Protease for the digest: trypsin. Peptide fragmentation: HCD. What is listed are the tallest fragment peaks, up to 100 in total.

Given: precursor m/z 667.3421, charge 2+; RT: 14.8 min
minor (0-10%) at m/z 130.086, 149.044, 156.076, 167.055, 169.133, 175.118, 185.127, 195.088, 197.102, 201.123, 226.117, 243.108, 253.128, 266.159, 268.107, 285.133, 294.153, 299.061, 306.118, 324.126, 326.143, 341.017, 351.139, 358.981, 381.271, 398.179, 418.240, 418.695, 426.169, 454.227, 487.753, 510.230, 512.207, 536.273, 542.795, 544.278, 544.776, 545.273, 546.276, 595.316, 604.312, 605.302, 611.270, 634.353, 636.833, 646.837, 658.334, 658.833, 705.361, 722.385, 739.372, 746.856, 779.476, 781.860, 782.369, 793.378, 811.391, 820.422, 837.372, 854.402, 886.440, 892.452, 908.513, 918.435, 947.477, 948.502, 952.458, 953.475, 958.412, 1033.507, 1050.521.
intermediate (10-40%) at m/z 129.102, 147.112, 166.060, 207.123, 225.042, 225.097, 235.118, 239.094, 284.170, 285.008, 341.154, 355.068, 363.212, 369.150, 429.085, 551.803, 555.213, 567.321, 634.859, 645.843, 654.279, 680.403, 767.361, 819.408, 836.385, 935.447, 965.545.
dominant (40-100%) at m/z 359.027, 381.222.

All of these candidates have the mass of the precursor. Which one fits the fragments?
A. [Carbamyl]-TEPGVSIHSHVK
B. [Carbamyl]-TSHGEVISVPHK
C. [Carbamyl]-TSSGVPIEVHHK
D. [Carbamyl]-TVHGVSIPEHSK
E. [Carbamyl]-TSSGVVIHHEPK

Option B, [Carbamyl]-TSHGEVISVPHK.

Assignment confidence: almost certain, 99%
What each peak is:
m/z 129.102: y(1)-H2O
m/z 130.086: y(1)-NH3
m/z 147.112: y(1)
m/z 195.088: internal HG
m/z 197.102: internal SH-CO
m/z 201.123: internal IS
m/z 207.123: internal PH-CO
m/z 225.097: internal SH
m/z 235.118: internal PH
m/z 266.159: y(2)-H2O
m/z 284.170: y(2)
m/z 306.118: internal HGE-H2O
m/z 324.126: internal HGE
m/z 341.154: a(3)
m/z 351.139: b(3)-H2O
m/z 363.212: y(3)-H2O
m/z 369.150: b(3)
m/z 381.222: y(3)
m/z 398.179: a(4)
m/z 418.695: b(8)-H2O^2+
m/z 426.169: b(4)
m/z 542.795: y(10)-H2O^2+
m/z 551.803: y(10)^2+
m/z 555.213: b(5)
m/z 567.321: y(5)
m/z 595.316: y(11)^2+
m/z 654.279: b(6)
m/z 658.334: prec-H2O^2+
m/z 658.833: prec-NH3^2+
m/z 680.403: y(6)
m/z 739.372: a(7)
m/z 767.361: b(7)
m/z 779.476: y(7)
m/z 836.385: b(8)-H2O
m/z 854.402: b(8)
m/z 908.513: y(8)
m/z 935.447: b(9)-H2O
m/z 948.502: y(9)-NH3
m/z 953.475: b(9)
m/z 965.545: y(9)
m/z 1050.521: b(10)